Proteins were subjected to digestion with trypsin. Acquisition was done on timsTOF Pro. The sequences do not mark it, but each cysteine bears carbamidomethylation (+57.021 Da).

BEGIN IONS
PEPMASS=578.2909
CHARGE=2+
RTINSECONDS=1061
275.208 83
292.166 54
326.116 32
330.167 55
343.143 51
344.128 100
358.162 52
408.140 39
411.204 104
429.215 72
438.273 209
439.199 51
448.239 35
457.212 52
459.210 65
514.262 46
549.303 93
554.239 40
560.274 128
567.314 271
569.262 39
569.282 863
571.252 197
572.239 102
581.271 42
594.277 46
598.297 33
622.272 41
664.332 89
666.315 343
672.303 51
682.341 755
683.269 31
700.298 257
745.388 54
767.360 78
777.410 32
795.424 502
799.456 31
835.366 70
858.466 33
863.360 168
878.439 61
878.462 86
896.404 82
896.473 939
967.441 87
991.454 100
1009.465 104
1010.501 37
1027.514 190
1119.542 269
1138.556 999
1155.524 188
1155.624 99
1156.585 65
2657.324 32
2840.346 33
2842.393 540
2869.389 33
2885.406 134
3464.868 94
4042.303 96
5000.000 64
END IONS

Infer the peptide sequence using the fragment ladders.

Precursor neutral mass is 1154.567 Da (m/z 578.2909, charge state 2+).

y ions, from the C-terminus, starting at water plus a proton (19.018):
y2 275.208: +256.190 = a gap consistent with K + K
y3 438.273: +163.065 = Y
y4 567.314: +129.041 = E
y5 682.341: +115.027 = D
y6 795.424: +113.083 = L/I
y7 896.473: +101.049 = T
y8 1027.514: +131.041 = M
Spacing between the final y ion and MH+: 128.06 = Q

That gives QMTLDEY[256.190]; these steps do not settle the rest. I and L are not distinguished.

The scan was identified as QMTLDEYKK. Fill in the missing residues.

- KK: calculated 256.190, observed 256.190
Total: 1154.564 Da calculated, 1154.567 Da from the precursor.

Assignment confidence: 0.99
Assignments:
| m/z | ion |
|---|---|
| 896.473 | y7 |
| 569.282 | p-H2O^2+ |
| 682.341 | y5 |
| 795.424 | y6 |
| 567.314 | y4 |
| 700.298 | b6-H2O |
| 438.273 | y3 |
| 571.252 | b5-H2O |
| 1027.514 | y8 |
| 863.360 | b7-H2O |
| 1009.465 | b8 |
| 572.239 | b5-NH3 |
| 344.128 | b3-NH3 |
| 991.454 | b8-H2O |
| 549.303 | y4-H2O |
| 664.332 | y5-H2O |
| 878.462 | y7-H2O |
| 275.208 | y2 |
| 459.210 | int. TLDE |
| 330.167 | int. TLD |
| 292.166 | int. YK |
| 358.162 | int. LDE |
| 457.212 | b4-NH3 |
| 343.143 | b3-H2O |
| 514.262 | y8^2+ |
| 408.140 | int. DEY |
| 777.410 | y6-H2O |